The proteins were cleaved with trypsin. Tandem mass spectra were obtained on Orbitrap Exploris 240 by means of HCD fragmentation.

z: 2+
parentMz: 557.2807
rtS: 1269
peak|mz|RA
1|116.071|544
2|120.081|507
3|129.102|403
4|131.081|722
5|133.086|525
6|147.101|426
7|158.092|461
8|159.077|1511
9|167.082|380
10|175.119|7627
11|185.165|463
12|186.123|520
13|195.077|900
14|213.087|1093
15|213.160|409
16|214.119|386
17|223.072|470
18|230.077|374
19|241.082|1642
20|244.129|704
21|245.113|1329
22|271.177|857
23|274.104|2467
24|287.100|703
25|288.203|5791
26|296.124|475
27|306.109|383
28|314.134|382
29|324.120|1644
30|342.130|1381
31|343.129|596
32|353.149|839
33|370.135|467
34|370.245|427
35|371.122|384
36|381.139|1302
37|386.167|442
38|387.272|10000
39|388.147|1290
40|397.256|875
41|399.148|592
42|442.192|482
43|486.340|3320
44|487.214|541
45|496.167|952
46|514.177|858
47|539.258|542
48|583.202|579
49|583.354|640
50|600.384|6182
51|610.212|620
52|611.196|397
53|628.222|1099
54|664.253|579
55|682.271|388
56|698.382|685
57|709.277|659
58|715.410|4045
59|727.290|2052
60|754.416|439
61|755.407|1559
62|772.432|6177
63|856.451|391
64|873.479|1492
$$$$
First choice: [Gln->pyro-Glu]-QETGDNVVIR
Conf.: 0.99
Formula: C46H76N14O18 | Bonds covered: 8 of 9 | Neutral mass: 1112.547 Da | Stretches of unproven order: Q1-E2
Peak labels:
m/z 131.081: int. TG-CO
m/z 158.092: y1-NH3
m/z 159.077: int. TG
m/z 175.119: y1
m/z 185.165: int. VI-CO
m/z 186.123: int. NV-CO
m/z 213.087: a2
m/z 213.160: int. VI
m/z 214.119: int. NV
m/z 223.072: b2-H2O
m/z 230.077: int. DN
m/z 241.082: b2
m/z 271.177: y2-NH3
m/z 274.104: int. TGD
m/z 287.100: int. GDN
m/z 288.203: y2
m/z 314.134: a3
m/z 324.120: b3-H2O
m/z 342.130: b3
m/z 370.245: y3-NH3
m/z 381.139: b4-H2O
m/z 386.167: int. GDNV
m/z 387.272: y3
m/z 388.147: int. TGDN
m/z 399.148: b4
m/z 486.340: y4
m/z 496.167: b5-H2O
m/z 514.177: b5
m/z 583.354: y5-NH3
m/z 600.384: y5
m/z 610.212: b6-H2O
m/z 611.196: b6-NH3
m/z 628.222: b6
m/z 698.382: y6-NH3
m/z 709.277: b7-H2O
m/z 715.410: y6
m/z 727.290: b7
m/z 754.416: y7-H2O
m/z 755.407: y7-NH3
m/z 772.432: y7
m/z 856.451: y8-NH3
m/z 873.479: y8